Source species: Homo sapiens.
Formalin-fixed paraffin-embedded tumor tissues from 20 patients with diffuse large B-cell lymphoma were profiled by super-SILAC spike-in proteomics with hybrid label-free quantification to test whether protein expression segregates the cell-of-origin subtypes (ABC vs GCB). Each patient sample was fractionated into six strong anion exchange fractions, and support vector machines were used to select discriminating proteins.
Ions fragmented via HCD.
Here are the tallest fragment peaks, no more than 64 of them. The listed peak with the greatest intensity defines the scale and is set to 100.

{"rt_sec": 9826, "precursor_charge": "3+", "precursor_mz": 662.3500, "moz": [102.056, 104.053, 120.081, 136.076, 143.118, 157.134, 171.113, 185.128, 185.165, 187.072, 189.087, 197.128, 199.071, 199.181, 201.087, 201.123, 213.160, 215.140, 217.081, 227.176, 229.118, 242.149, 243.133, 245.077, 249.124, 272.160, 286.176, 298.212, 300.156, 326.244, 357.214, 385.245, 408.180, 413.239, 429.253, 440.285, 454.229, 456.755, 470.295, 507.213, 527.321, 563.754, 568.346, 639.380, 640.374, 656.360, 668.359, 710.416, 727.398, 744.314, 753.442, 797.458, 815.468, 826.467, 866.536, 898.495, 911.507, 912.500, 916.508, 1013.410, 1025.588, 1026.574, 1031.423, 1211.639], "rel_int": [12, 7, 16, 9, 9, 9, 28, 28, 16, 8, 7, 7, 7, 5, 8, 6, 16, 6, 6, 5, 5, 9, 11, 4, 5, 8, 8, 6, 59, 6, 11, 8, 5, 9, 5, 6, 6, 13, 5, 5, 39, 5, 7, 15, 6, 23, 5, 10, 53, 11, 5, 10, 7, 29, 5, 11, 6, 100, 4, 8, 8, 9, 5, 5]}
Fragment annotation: 102.06 is immonium E; 120.08 is immonium F; 242.15 is a2; 656.36 is p-H2O+++
Assignment: (+42.01)-QVLDFEGELSADLLLALP [0.60]